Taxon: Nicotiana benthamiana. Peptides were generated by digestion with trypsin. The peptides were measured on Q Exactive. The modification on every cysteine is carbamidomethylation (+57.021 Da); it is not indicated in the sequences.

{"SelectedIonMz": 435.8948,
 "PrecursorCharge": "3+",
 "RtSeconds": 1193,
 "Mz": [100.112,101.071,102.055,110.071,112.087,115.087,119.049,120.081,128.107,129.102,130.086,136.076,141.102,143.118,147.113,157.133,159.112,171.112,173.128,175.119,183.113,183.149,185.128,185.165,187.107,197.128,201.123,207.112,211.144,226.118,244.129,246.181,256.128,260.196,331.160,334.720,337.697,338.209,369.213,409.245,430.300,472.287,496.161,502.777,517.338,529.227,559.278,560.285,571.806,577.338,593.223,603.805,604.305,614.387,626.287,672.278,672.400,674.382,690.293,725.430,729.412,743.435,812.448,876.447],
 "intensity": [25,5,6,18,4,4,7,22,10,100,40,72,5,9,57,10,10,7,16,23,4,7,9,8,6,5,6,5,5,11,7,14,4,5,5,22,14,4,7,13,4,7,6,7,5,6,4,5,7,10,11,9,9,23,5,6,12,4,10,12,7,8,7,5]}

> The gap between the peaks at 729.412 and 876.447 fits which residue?
The residue matching the gap of 147.035 is methionine (M) with oxidation, residue mass 147.035.

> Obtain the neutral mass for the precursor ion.
1304.663 Da, calculated as (m/z − 1.00728) × 3.

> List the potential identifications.
1. VSDKM(ox)DPSALVK (prob. 0.99)

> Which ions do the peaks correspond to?
129.102 -> y1-H2O, 130.086 -> y1-NH3, 147.113 -> y1, 159.112 -> a2, 187.107 -> b2, 246.181 -> y2, 256.128 -> int PSA, 331.160 -> int SDK, 369.213 -> int PSAL, 430.300 -> y4, 502.777 -> y9++, 517.338 -> y5, 560.285 -> y10++, 571.806 -> y11-CH4SO++, 603.805 -> y11++, 604.305 -> y11++ isotope, 614.387 -> y6, 729.412 -> y7, 812.448 -> y8-CH4SO, 876.447 -> y8

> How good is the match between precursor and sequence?
The m/z should be 435.8955 in theory, so the error is -1.6 ppm.

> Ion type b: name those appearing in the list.
b2.

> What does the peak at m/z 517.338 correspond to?
Peak m/z 517.338 -> y5: the last 5 residues (SALVK), charge 1+.